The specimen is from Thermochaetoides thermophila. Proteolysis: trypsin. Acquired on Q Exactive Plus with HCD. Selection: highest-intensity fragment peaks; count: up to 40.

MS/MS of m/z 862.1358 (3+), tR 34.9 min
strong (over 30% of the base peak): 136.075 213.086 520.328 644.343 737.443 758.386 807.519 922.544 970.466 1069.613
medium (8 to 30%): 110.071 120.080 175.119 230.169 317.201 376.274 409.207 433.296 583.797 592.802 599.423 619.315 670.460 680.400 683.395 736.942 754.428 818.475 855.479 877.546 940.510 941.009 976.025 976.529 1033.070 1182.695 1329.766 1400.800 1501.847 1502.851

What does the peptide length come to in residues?
Number of residues: 21.

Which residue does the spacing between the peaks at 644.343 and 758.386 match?
The gap is 114.043, which matches asparagine (N), residue mass 114.043.

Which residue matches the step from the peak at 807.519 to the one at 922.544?
Gap 115.025: aspartate (D), residue mass 115.027.

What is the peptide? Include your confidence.
(tmt)-SPTENPDITAFLFDHAVLLVR
Probability correct: 99%
Next best: -

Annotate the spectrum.
110.071 imm. H
120.080 imm. F
175.119 y1
213.086 internal PD
230.169 cleaved tag
317.201 b1
599.423 y5
644.343 b4
670.460 y6
758.386 b5
807.519 y7
922.544 y8
970.466 b7
1069.613 y9
1182.695 y10
1329.766 y11
1400.800 y12
1501.847 y13
1502.851 y13 isotope